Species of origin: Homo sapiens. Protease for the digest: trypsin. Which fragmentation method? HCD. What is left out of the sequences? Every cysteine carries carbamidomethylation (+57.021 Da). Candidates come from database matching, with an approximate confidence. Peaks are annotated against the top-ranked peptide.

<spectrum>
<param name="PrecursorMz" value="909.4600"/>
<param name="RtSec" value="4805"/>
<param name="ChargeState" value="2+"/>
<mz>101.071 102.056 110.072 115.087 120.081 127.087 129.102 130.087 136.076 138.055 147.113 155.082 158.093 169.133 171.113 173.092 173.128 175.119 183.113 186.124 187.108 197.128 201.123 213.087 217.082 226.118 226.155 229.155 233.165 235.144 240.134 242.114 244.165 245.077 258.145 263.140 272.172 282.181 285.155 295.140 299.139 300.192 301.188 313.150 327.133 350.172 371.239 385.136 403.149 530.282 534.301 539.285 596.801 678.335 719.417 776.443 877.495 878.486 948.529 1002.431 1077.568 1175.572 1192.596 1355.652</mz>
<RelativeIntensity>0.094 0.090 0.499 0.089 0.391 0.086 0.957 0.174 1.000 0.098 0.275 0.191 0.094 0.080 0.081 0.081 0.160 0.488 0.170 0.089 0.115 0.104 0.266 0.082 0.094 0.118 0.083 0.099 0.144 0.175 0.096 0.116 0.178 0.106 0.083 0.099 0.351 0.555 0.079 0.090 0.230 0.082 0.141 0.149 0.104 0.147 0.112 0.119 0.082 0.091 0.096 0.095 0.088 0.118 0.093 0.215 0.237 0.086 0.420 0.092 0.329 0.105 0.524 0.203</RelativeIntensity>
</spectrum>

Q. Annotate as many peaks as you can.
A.
- y1, 175.119
- y2, 272.172
- y3, 371.239
- y4, 534.301
- y6, 719.417
- y7, 776.443
- y8, 877.495
- y9, 948.529
- y10, 1077.568
- y10++, 539.285
- y11, 1192.596
- y11++, 596.801
- y12, 1355.652
- y12++, 678.335
- b2, 201.123
- b3, 300.192
- y1-NH3, 158.093
- y10-H2O++, 530.282
- y11-NH3, 1175.572
- b2-H2O, 183.113
- b3-H2O, 282.181
- a2, 173.128
- internal-AT-H2O, 155.082
- internal-VP-CO, 169.133
- internal-AT, 173.092
- internal-GK, 186.124
- internal-SV, 187.108
- internal-VP, 197.128
- internal-N(+0.98)E-CO, 217.082
- internal-VY-CO, 235.144
- internal-N(+0.98)E, 245.077
- internal-VY, 263.140
- internal-YY-CO, 299.139
- internal-YY, 327.133
- internal-SVY, 350.172
- immonium E, 102.056
- immonium Y, 136.076

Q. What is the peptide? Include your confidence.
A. ISVYYN(+0.98)EATGGKYVPR
How sure: 0.99

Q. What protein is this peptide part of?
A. Tubulin beta chain (TUBB, P07437), residues 47 to 62.